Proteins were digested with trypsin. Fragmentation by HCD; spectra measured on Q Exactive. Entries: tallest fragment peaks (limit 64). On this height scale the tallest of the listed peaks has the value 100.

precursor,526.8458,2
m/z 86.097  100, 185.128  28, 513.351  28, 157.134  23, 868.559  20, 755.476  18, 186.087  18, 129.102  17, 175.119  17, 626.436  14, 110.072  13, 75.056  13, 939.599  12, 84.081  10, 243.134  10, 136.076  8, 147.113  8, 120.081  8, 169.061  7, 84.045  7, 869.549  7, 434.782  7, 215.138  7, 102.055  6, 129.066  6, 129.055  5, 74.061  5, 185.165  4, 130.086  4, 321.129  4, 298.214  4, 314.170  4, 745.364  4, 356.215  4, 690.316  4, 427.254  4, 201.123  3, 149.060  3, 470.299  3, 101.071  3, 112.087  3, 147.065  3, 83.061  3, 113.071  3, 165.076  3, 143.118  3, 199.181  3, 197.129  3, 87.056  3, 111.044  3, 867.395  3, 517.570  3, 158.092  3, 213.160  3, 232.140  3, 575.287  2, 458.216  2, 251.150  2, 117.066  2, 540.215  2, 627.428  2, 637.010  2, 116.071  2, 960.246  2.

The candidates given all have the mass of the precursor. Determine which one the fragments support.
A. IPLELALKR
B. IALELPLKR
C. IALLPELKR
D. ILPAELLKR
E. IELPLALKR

Selected: B, IALELPLKR. Matched b and y ion counts: 3 for A, 11 for B, 8 for C, 3 for D and 5 for E.

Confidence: 0.99
Annotated peaks: 84.045: imm. E-H2O | 84.081: imm. K-NH3 | 86.097: imm. L/I | 102.055: imm. E | 112.087: imm. R-NH3 | 157.134: a2 | 158.092: y1-NH3 | 175.119: y1 | 185.128: b2 | 215.138: internal LE-CO | 243.134: internal LE | 298.214: b3 | 314.170: internal ALE | 356.215: internal LEL | 427.254: b4 | 434.782: y7^2+ | 470.299: y8^2+ | 513.351: y4 | 626.436: y5 | 755.476: y6 | 868.559: y7 | 939.599: y8